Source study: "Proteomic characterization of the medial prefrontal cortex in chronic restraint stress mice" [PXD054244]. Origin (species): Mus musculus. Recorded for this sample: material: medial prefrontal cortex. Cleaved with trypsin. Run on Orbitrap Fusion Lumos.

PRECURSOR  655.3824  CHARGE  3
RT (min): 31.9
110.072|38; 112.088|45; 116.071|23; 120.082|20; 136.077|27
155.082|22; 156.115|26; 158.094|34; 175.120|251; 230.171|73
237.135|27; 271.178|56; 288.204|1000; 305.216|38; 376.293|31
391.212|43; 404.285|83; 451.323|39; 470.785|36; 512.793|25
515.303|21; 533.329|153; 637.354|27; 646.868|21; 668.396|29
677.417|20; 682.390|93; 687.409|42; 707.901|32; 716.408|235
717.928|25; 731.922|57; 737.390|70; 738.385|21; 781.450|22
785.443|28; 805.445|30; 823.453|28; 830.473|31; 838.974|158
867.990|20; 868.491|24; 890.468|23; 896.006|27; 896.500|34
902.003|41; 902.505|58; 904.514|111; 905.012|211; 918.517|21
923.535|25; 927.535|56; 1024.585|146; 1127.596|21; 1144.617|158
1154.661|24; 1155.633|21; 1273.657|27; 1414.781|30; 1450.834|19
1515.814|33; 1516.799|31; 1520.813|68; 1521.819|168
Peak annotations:
y2 288.204
y1 175.120
y14++ 716.408
b14++ 838.974
b2 533.329
y10 1024.585
b11++ 682.390
b1 404.285
b12++ 731.922
y2-NH3 271.178
y9 927.535
immonium R-NH3 112.088
b4 687.409
intact tag 305.216
b6++ 470.785
y1-NH3 158.094
y14-NH3++ 707.901
a1 376.293
y8 830.473
y14-NH3 1414.781
y10++ 512.793
b6-NH3 923.535
internal PG 155.082
b13++ 781.450
b10++ 646.868
Shortlist:
1) [+304.2071]-VEPGPRPPGTAVVDLR | high, 99%
Error: +4.0 ppm
From protein: Protein bassoon (Bsn, O88737)
Residues: 1657-1672
Protein's organism: Mus musculus
Observed mass: 1963.125 Da